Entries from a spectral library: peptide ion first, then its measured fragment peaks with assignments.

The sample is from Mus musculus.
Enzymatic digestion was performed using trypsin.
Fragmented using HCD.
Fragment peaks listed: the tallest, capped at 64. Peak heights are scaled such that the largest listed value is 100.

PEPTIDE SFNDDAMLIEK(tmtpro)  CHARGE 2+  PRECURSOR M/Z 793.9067
120.08	20	immonium F
207.11	35	a2
230.08	13	int(ND)
230.17	8	?
232.18	3	?
233.13	4	?
233.18	4	?
235.11	9	b2
245.13	3	int(ML)
302.10	7	int(DDA)
305.21	11	intact tag
318.11	5	int(DAM)
323.22	6	?
327.09	3	?
328.08	3	?
345.10	16	int(NDD)
349.15	5	b3
377.15	5	int(FND)
388.29	6	?
416.14	10	int(NDDA)
429.14	3	?
433.14	3	int(DDAM)
451.32	67	y1
464.18	7	b4
492.17	3	int(FNDD)
516.17	6	?
518.19	4	?
544.17	6	?
547.18	5	?
561.19	6	b5-H2O
562.35	11	y2-H2O
579.20	4	b5
580.36	100	y2
597.19	3	?
615.20	8	?
617.22	4	?
632.23	12	b6-H2O
634.22	4	?
650.24	7	b6
688.25	5	?
689.26	5	?
693.45	87	y3
718.30	4	?
745.40	9	?
746.25	4	?
750.41	3	?
763.27	5	b7-H2O
764.27	5	?
765.25	3	?
781.28	4	b7
782.29	4	?
785.38	9	?
787.43	3	?
806.53	54	y4
877.35	4	?
895.37	3	?
937.57	22	y5
938.57	34	?
1008.61	7	y6
1009.61	12	?
1123.64	4	y7
1124.64	7	?
1239.66	5	?
1427.78	5	?
Confidence: firm

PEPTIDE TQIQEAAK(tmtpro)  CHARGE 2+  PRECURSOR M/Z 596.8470
175.12	2	?
178.05	2	?
184.11	2	?
186.09	2	?
195.08	14	?
202.12	4	a2
212.10	5	b2-H2O
213.09	2	b2-NH3
214.15	1	int(QI-CO)
225.12	5	?
230.11	100	b2
230.17	3	?
233.18	2	?
240.10	2	int(QE-H2O)
241.08	3	?
242.15	15	int(QI)
253.12	1	?
258.11	7	int(QE)
284.12	2	?
298.18	1	?
305.21	4	intact tag
312.12	4	?
321.21	2	?
325.19	2	b3-H2O
326.17	2	b3-NH3
329.15	4	int(QEA)
341.14	1	?
343.20	15	b3
353.18	3	int(IQE-H2O)
355.11	1	?
360.22	4	?
371.19	7	int(IQE)
383.15	1	?
388.29	2	?
416.75	8	y5-H2O^2+
425.75	3	y5^2+
442.23	3	int(IQEA)
451.32	46	y1
454.23	2	b4-NH3
471.26	4	b4
482.29	2	y6^2+
508.34	5	?
522.36	54	y2
527.24	1	?
537.32	1	y7-H2O^2+
572.30	1	a5
579.38	2	?
582.29	3	b5-H2O
593.39	59	y3
600.30	4	b5
633.29	1	?
653.32	2	b6-H2O
654.31	2	b6-NH3
666.41	1	?
671.34	2	b6
704.43	8	y4-H2O
722.44	59	y4
772.34	2	?
832.48	7	y5-H2O
833.47	18	y5-NH3
850.42	1	?
850.49	37	y5
928.54	2	?
963.58	24	y6
Confidence: firm

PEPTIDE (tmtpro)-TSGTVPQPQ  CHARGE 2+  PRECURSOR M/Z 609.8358
147.08	17	y1
198.12	2	?
226.12	11	y2-H2O
227.10	5	y2-NH3
244.13	100	y2
354.18	1	y3-H2O
406.26	4	b1
452.21	4	y4-NH3
469.24	8	y4
493.29	2	b2
550.32	2	b3
607.34	2	?
623.37	3	a4
633.35	5	b4-H2O
651.36	25	b4
668.40	1	?
678.41	1	?
704.43	1	?
706.40	3	?
722.44	11	a5
732.42	12	b5-H2O
750.43	54	b5
847.48	2	b6
864.51	4	?
947.55	7	a7
957.53	2	b7-H2O
975.54	32	b7
1057.54	3	?
1058.54	4	?
1061.55	2	?
1063.56	1	?
Confidence: firm